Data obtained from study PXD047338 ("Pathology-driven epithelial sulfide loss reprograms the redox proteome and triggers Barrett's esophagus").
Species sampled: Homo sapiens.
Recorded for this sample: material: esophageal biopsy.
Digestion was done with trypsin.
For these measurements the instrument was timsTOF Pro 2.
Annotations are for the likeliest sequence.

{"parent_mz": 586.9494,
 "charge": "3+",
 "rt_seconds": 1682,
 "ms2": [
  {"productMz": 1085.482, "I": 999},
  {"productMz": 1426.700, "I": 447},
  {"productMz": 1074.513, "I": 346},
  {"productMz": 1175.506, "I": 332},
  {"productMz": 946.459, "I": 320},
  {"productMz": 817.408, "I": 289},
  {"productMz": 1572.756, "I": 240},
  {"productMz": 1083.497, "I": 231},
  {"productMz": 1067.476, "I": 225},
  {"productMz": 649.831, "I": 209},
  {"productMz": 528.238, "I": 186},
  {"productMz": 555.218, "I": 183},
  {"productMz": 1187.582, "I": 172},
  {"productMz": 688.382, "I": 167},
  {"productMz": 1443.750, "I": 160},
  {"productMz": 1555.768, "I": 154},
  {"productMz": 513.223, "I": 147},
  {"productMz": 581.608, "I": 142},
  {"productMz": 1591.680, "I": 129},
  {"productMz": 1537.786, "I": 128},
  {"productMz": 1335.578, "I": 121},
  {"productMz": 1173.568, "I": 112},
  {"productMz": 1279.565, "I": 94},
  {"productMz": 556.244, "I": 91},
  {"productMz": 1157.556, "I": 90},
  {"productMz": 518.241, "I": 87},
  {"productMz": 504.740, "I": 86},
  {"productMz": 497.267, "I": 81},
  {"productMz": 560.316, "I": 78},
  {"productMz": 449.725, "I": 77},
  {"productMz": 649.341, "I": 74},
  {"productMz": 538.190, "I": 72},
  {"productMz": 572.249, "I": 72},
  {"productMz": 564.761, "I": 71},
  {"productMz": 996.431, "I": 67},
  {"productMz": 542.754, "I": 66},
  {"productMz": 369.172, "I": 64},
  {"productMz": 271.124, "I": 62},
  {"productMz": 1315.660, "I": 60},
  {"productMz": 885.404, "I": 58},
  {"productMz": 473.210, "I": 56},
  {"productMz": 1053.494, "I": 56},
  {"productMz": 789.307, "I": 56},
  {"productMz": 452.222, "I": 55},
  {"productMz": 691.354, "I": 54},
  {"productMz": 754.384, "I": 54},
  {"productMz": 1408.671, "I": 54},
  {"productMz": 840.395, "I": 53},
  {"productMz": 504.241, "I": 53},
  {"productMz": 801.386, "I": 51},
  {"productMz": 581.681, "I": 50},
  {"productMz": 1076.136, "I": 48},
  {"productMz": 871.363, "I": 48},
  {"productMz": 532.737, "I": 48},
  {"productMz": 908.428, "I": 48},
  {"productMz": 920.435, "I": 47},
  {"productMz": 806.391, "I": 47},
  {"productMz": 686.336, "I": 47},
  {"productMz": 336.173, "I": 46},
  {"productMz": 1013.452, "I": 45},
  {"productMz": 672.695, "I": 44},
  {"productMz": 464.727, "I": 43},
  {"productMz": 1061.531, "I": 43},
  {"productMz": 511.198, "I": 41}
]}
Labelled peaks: 560.316 is y4 | 688.382 is y5 | 817.408 is y6 | 946.459 is y7 | 1074.513 is y8 | 1187.582 is y9 | 1315.660 is y10 | 1572.756 is y12 | 572.249 is b4 | 336.173 is y5-NH3++ | 464.727 is y7-H2O++ | 649.341 is y10-H2O++ | 649.831 is y10-NH3++ | 1426.700 is y11-NH3 | 555.218 is b4-NH3
Proposed sequence: WEQQLQEEQEQKR
Probability correct: 99%
Other candidates: n/a
PTMs: none | Error: -3.9 ppm | Bonds covered: 8 of 12 | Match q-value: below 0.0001 | Protein match: LIM domain only protein 7 (LMO7, Q8WWI1) | Order not fixed by the main ion series: E2-Q3, E10-R13